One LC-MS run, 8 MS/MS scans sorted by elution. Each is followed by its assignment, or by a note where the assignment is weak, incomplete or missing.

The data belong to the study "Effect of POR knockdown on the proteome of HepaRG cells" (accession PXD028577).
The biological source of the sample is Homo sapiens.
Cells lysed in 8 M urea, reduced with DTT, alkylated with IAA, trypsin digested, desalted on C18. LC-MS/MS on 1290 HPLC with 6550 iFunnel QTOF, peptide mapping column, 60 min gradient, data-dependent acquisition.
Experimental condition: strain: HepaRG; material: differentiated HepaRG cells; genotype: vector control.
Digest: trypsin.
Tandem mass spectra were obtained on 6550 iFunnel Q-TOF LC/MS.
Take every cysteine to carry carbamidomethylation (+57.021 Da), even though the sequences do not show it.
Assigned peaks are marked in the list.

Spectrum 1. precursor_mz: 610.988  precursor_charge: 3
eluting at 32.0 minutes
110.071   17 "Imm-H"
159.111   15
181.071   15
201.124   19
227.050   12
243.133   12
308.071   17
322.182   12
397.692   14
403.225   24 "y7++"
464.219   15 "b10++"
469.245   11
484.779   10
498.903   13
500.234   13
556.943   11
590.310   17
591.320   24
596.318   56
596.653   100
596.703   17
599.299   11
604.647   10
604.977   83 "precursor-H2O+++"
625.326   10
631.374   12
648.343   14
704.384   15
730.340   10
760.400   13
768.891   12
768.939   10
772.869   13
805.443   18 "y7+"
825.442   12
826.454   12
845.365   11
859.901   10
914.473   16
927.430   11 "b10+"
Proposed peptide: AFHGLAGGTDVPFSEVVK
Est. probability: 0.60
Observed mass: 1829.942 Da

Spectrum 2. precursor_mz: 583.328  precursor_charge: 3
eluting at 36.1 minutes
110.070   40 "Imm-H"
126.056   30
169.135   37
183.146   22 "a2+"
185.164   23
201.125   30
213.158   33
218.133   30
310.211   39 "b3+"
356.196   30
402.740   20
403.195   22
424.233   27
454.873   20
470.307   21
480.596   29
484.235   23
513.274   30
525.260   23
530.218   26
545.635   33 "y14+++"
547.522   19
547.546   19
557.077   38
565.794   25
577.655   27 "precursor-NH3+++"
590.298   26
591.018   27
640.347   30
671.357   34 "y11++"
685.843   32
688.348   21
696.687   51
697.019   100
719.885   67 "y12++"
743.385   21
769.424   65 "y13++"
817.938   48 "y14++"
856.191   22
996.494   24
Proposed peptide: LPVPPLQQSLDHYLK
Est. probability: 0.90
Bond coverage: 4 of 14 | Observed mass: 1746.962 Da

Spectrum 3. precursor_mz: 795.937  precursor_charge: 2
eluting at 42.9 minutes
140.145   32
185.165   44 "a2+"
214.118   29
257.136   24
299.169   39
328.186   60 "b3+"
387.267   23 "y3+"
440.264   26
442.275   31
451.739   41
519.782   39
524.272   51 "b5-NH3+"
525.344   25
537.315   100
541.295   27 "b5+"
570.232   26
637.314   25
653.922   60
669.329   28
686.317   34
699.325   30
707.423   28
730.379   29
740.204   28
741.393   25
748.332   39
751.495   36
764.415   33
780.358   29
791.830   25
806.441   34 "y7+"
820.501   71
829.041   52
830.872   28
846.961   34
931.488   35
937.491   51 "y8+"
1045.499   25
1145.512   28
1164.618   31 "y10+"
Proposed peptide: VLDVNLMGTFNVIR
Est. probability: 0.90
Bond coverage: 6 of 13 | Observed mass: 1589.859 Da

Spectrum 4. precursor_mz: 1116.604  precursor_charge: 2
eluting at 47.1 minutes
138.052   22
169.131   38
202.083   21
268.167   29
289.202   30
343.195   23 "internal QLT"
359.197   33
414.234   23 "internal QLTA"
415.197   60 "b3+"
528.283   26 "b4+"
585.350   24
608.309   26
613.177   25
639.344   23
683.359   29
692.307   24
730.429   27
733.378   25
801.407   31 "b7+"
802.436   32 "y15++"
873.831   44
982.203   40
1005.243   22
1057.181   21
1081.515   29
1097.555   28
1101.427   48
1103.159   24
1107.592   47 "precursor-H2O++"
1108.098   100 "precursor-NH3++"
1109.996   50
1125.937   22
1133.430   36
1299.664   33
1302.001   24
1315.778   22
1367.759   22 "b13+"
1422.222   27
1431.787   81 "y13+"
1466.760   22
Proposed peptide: [Acetyl]-MIQLTATPVSALVDEPVHIR
Est. probability: 0.90
Bond coverage: 5 of 19 | Observed mass: 2231.193 Da

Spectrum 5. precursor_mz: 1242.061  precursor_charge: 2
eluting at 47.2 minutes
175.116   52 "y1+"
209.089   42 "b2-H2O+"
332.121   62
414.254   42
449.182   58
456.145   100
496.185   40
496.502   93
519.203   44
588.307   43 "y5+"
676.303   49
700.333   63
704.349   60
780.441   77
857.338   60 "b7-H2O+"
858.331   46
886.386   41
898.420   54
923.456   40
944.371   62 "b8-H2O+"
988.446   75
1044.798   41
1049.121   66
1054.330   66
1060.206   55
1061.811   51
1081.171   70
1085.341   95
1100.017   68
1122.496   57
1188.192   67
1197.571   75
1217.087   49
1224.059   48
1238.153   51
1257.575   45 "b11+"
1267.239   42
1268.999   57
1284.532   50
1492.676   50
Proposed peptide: EPEAFDWSPVVTYVCDLEGNR
Est. probability: 0.60
Observed mass: 2482.107 Da

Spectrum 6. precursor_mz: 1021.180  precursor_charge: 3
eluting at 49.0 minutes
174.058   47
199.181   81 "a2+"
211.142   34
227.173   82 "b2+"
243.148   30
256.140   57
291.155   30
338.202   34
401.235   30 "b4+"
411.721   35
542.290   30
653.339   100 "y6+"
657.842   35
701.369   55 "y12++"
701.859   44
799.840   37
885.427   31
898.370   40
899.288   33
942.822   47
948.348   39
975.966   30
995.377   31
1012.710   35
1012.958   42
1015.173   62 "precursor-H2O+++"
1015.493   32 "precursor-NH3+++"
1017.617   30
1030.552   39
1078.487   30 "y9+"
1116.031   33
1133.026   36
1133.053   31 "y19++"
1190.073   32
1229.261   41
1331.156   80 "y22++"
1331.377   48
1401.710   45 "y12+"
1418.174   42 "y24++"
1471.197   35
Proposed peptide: ILSSPWIQICNNFSPIIDYFPGTHNK
Est. probability: 0.60
Observed mass: 3060.518 Da

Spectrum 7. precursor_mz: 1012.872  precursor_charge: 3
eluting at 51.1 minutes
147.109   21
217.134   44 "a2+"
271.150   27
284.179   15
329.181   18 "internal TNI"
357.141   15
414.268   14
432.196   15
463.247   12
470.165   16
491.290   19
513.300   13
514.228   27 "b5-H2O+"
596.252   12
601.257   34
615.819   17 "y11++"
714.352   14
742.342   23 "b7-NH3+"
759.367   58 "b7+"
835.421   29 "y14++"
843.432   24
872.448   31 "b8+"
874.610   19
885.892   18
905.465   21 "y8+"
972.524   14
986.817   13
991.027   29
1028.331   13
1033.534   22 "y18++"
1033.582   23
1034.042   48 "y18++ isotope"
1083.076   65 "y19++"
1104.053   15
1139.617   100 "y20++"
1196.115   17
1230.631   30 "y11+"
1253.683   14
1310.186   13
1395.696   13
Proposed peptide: IMDATNILVSPLVYLYPDIPKEEAFGK
Est. probability: 0.60
Observed mass: 3035.594 Da

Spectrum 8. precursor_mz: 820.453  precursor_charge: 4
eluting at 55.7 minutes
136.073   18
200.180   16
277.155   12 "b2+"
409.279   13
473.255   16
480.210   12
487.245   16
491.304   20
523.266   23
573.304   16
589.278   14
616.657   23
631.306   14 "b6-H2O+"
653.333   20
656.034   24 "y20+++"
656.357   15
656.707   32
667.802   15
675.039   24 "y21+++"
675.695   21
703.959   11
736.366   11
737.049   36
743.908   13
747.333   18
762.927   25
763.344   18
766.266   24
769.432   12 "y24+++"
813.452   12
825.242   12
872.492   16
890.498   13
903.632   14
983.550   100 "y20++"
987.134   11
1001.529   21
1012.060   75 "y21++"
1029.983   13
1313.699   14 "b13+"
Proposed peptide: YLSLDGNPLAVIGPGAFAGLGGLTHLSLASLQR
Est. probability: 0.60
Observed mass: 3277.783 Da